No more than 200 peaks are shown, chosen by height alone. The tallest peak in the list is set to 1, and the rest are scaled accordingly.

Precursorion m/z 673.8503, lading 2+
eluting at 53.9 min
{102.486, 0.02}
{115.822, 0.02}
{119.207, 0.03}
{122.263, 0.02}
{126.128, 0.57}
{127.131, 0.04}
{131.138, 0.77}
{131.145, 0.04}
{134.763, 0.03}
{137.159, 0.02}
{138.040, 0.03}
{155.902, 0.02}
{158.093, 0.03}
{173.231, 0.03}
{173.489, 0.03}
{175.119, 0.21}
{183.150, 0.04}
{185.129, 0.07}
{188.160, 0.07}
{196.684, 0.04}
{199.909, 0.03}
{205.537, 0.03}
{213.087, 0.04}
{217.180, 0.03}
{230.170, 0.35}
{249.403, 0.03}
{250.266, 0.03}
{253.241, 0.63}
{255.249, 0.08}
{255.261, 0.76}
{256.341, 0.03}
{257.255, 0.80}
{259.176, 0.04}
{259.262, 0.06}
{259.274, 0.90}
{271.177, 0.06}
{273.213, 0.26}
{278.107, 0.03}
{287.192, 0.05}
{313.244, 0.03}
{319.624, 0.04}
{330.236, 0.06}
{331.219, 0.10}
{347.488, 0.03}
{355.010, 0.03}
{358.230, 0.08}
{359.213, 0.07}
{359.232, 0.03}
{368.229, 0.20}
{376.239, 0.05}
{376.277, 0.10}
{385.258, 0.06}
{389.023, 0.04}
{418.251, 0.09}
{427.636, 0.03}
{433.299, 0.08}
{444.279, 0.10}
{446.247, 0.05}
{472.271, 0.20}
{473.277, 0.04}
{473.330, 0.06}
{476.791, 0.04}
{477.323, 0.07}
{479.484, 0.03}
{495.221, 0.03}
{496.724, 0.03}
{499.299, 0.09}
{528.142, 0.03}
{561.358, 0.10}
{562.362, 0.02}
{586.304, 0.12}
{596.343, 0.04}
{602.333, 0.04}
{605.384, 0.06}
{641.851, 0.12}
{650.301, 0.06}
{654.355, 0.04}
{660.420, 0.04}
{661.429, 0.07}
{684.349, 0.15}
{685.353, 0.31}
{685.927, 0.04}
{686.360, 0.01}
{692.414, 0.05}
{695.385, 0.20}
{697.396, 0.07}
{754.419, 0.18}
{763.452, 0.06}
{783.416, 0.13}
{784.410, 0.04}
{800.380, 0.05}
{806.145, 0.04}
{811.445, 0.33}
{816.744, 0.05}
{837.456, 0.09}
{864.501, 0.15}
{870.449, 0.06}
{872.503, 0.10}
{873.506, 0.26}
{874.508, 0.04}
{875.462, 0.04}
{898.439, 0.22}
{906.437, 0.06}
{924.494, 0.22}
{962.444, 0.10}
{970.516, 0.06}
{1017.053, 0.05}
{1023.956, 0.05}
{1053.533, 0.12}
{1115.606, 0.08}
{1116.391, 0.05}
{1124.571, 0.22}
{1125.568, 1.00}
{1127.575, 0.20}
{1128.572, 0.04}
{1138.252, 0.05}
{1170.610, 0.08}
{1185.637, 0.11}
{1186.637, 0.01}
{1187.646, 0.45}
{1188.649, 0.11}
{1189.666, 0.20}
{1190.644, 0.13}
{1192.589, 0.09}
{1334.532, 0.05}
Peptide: [TMT6plex]-ESM[Oxidation]GPTNPIR, 90%
PTMs: a TMT 6/10/11-plex tag on the N-terminus and oxidation on M3
Theoretical neutral mass: 1345.6863 Da
Error: -0.2 ppm
Bonds covered: 7 of 9
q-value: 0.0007
Protein match: 14-3-3 protein gamma/eta (MGAL_10B084759, A0A8B6CDR3)
Stretches of unproven order: P5-T6, P8-I9
Fragment assignments:
ion	m/z
reporter ion	131.138
reporter ion	126.128
tag ion	230.170
y9-CH4SO	924.494
y1	175.119
y3-NH3	368.229
y7	754.419
precursor-CH4SO²⁺	641.851
b4-CH4SO	586.304
a1	331.219
b7	962.444
y8-CH4SO	837.456
y4	499.299
a2	418.251
y6	697.396
b1	359.213
b4	650.301
y3	385.258
y2-NH3	271.177
b2	446.247
reporter ion	127.131
reporter ion	131.145
y1-NH3	158.093
Likely co-fragmented peptide: [TMT6plex]-GANPDVQGK[TMT6plex] [z=2] - b2 358.230, y1 376.277, y2 433.299, b3 472.271, y3 561.358, y4 660.420, b5 684.349, b6 783.416, y6 872.503

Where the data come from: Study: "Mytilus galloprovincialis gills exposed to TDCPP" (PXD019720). Species: Mytilus galloprovincialis. Sample conditions: run type: fraction series; material: gills; mixed conditions: control, solvent control (acetone) and TDCPP 10 µg/L at 7 and 28 days; extract: high pH reversed-phase peptide fraction; fraction: fraction 3. Digestion enzyme: trypsin. Instrument for these spectra: LTQ Orbitrap Elite.